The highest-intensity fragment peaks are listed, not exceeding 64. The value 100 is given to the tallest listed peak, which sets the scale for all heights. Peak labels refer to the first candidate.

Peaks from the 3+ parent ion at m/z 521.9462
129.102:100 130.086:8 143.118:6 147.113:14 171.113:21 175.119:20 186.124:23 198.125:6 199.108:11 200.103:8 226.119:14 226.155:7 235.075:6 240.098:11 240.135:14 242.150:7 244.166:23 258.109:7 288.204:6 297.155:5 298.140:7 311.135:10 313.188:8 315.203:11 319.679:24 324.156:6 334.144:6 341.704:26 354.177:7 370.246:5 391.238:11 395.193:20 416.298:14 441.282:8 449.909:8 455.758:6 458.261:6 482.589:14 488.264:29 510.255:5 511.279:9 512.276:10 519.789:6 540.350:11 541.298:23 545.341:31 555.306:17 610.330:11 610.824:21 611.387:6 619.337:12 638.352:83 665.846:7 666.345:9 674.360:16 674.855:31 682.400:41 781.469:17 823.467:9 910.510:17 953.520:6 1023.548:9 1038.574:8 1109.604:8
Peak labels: 171.11: a2 | 175.12: y1 | 199.11: b2 | 288.20: y2 | 341.70: y5(2+) | 354.18: int. PQQ | 391.24: y6(2+) | 416.30: y3 | 455.76: y7(2+) | 488.26: y12(3+) | 510.26: b9(2+) | 511.28: y8-NH3(2+) | 519.79: y8(2+) | 545.34: y4 | 555.31: y9(2+) | 610.33: y10-H2O(2+) | 610.82: y10-NH3(2+) | 619.34: y10(2+) | 674.36: y11-H2O(2+) | 674.86: y11-NH3(2+) | 682.40: y5 | 781.47: y6 | 910.51: y7 | 1038.57: y8 | 1109.60: y9
Likeliest peptide: TPQQAQEVHEKLR (99%)
Modified residues: none
Elemental formula: C66H110N22O22
Calculated monoisotopic mass: 1562.8165 Da
Precursor error: +0.2 ppm
Explained intensity: 41%
Bond coverage: 12 of 12
Precursor neutral mass: 1562.817 Da
Another precursor seems to contribute: KQLAVAEGKPPEAPK (3+), giving 147.11: y1 | 244.17: y2 | 315.20: y3 | 370.25: b3 | 441.28: b4 | 540.35: b5 | 541.30: y5 | 611.39: b6 | 638.35: y6 | 823.47: y8 | 1023.55: y10

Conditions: Material from Homo sapiens was analysed. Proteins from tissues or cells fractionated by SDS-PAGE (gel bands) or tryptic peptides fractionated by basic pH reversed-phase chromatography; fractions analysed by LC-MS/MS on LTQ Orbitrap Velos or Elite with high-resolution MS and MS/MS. Which fragmentation method? HCD.